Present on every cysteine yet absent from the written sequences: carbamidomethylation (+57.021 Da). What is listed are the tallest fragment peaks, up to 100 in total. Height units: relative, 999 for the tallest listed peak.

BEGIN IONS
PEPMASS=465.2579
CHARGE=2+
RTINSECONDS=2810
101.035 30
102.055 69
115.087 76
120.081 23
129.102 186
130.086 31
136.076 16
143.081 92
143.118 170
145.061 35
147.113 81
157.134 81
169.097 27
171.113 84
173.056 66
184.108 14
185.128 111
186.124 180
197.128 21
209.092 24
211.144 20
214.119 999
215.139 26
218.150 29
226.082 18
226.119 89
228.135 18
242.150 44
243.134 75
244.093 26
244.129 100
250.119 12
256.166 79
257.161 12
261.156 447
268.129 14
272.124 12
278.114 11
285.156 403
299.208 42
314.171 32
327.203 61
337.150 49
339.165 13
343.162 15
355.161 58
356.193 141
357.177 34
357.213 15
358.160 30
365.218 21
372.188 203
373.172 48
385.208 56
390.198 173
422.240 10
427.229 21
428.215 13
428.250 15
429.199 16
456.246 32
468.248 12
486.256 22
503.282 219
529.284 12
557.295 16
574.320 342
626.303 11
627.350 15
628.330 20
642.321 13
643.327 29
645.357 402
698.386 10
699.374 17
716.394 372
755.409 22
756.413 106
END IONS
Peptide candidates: {"[+43.0058]-GLAAALENK": "99%"}
Mods: carbamylation on the N-terminus
Explained intensity: 81%
Species: Homo sapiens
Neutral mass: 928.501 Da
Residues the ladder does not order: none
Annotation: {"b(1)": 101.035, "imm E": 102.055, "internal AA-CO": 115.087, "y(1)-H2O": 129.102, "y(1)-NH3": 130.086, "internal AA": 143.081, "y(1)": 147.113, "internal LA-CO": 157.134, "internal LA": 185.128, "a(2)": 186.124, "b(2)": 214.119, "internal LE-CO": 215.139, "internal EN-H2O": 226.082, "internal LE": 243.134, "internal EN": 244.093, "y(2)-NH3": 244.129, "internal LAA": 256.166, "a(3)": 257.161, "y(2)": 261.156, "b(3)": 285.156, "internal ALE": 314.171, "internal LAAA": 327.203, "internal LEN-H2O": 339.165, "b(4)": 356.193, "internal LEN": 357.177, "y(3)-H2O": 372.188, "y(3)-NH3": 373.172, "internal AALE": 385.208, "y(3)": 390.198, "b(5)": 427.229, "internal ALEN": 428.215, "precursor-H2O 2+": 456.246, "y(4)-NH3": 486.256, "y(4)": 503.282, "y(5)-NH3": 557.295, "y(5)": 574.320, "y(6)-H2O": 627.350, "y(6)-NH3": 628.330, "y(6)": 645.357, "y(7)-H2O": 698.386, "y(7)": 716.394}

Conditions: Source organism: Homo sapiens. The sample was digested using trypsin. The fragmentation method was HCD.